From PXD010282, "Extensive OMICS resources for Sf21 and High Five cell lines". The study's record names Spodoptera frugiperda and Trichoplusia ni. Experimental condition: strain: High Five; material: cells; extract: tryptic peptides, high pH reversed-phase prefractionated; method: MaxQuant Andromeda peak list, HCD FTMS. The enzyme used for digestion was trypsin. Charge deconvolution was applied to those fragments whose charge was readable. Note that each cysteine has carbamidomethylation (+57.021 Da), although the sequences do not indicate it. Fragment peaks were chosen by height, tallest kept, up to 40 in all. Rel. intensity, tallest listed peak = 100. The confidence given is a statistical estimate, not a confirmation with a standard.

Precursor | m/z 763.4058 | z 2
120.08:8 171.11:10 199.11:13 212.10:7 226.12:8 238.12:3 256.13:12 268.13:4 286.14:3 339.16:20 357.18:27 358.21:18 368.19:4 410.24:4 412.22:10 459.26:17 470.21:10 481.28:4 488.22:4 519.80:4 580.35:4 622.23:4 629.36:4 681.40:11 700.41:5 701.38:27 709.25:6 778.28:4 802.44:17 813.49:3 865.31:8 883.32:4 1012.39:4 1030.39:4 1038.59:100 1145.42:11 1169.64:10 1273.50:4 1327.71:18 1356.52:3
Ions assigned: a2 171.11; b2 199.11; int(PN) 212.10; int(PQ) 226.12; int(PSA-H2O) 238.12; int(PSA) 256.13; b3-H2O 268.13; b3 286.14; b4-H2O 339.16; b4 357.18; y3 358.21; int(PQLA) 410.24; int(VTPN) 412.22; y4 459.26; b5-H2O 470.21; int(PQLAA) 481.28; b5 488.22; y10²⁺ 519.80; int(PQLAAV) 580.35; y6 629.36; y7 700.41; y8 813.49; y10 1038.59; y11 1169.64; y13 1327.71
Best hit: TPSAMPQLAAVTPNK (prob. 99%)
PTMs: none | Calculated monoisotopic mass: 1524.7970 Da | Mass error: +0.0 ppm | Share of listed intensity explained: 73% | Cleavages seen: 9 of 14 | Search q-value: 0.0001 | Organism: Trichoplusia ni | Measured neutral mass: 1524.797 Da | Order not shown by the fragments: T1-P2, P6-Q7, A10-V11, P13-K15